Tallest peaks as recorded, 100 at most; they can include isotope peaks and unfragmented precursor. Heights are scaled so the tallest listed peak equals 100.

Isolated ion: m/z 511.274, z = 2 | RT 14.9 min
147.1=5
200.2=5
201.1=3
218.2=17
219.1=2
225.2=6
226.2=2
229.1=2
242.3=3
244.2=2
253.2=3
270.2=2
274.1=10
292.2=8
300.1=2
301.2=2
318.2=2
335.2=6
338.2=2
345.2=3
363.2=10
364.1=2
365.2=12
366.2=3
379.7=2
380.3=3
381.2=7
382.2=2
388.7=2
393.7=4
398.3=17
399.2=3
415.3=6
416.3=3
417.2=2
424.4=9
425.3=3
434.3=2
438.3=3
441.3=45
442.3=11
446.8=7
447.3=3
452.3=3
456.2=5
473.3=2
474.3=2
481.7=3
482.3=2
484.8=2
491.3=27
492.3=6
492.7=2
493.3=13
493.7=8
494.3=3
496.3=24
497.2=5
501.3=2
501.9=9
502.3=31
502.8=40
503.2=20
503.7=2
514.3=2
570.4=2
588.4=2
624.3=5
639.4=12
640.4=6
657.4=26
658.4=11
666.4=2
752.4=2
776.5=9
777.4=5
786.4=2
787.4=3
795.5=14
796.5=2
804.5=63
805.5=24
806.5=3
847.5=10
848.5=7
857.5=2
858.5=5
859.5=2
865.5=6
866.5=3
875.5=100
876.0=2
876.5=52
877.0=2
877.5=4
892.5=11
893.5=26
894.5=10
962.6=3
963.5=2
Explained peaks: y(1) at 147.1; y(2) at 218.2; y(3) at 365.2; y(4) at 452.3; y(6) at 624.3; y(7) at 752.4; y(8) at 865.5; b(2) at 270.2; b(3) at 398.3; b(5) at 570.4; b(6) at 657.4; b(7) at 804.5; b(8) at 875.5; y(2)-H2O at 200.2; y(4)-H2O at 434.3; y(5)-H2O at 491.3; y(8)-H2O++ at 424.4; b(2)-NH3 at 253.2; b(3)-H2O at 380.3; b(3)-NH3 at 381.2; b(4)-NH3 at 496.3; b(6)-H2O at 639.4; b(7)-H2O at 786.4; b(7)-NH3 at 787.4; b(8)-H2O at 857.5; b(8)-NH3 at 858.5; a(2) at 242.3; a(7) at 776.5; y(8)-H2O or a(8) at 847.5; parent-H2O++ at 502.3; y(3) 13C at 366.2; b(3)-NH3 13C at 382.2; b(3) 13C at 399.2; b(4)-NH3 13C at 497.2; b(6) 13C at 658.4; b(7) 13C at 805.5; b(8)-NH3 13C at 859.5; y(8) 13C at 866.5
Possible sequences: {"RIQDGSFAK": "confident"}
Modifications: none | Calculated monoisotopic mass: 1020.5352 Da | Bond coverage: 7 of 8 | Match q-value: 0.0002 | Neutral mass: 1020.533 Da

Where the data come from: Species in the dataset: Bifidobacterium longum subsp. infantis and Bifidobacterium longum subsp. infantis ATCC 15697 = JCM 1222 = DSM 20088. Recorded for this sample: strain: ATCC 15697 (UMA 272); material: cells; medium: modified MRS with L-cysteine 0.03% only; time: mid-exponential phase. The proteins had been digested by trypsin. MS instrument: Orbitrap Fusion. Fragment m/z values are accurate only to about 0.5.